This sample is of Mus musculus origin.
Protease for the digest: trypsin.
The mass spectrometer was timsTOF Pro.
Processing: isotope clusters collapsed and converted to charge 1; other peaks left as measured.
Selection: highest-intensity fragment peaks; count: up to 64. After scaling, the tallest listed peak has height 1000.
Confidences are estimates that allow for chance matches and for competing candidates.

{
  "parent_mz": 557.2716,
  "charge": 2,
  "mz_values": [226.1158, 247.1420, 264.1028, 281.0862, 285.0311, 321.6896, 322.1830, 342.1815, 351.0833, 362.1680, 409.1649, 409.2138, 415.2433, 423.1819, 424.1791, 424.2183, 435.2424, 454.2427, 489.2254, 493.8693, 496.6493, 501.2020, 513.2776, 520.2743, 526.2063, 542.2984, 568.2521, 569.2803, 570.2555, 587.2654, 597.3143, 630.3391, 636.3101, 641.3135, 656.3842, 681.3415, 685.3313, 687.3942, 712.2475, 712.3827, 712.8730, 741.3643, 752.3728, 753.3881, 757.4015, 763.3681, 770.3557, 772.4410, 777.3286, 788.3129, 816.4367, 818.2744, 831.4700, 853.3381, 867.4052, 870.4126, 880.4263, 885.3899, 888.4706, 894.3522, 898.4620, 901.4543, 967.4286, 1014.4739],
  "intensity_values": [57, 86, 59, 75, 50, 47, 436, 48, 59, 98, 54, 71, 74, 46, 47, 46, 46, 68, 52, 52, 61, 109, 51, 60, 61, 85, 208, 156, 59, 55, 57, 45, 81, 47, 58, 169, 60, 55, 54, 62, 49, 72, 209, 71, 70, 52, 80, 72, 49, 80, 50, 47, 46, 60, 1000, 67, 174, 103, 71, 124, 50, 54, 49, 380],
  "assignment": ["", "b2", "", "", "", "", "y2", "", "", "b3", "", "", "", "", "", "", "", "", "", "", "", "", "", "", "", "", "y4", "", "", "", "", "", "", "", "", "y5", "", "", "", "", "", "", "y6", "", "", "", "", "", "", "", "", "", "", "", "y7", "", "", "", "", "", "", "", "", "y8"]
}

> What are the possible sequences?
VFDAIMN(deam)FR
Estimated probability: 99%
Close rivals: none

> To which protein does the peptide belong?
Elongation factor 2 (Eef2, P58252), residues 300 to 308.

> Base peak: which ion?
m/z 867.4052 = y7; the last 7 residues (DAIMNFR), charge 1+.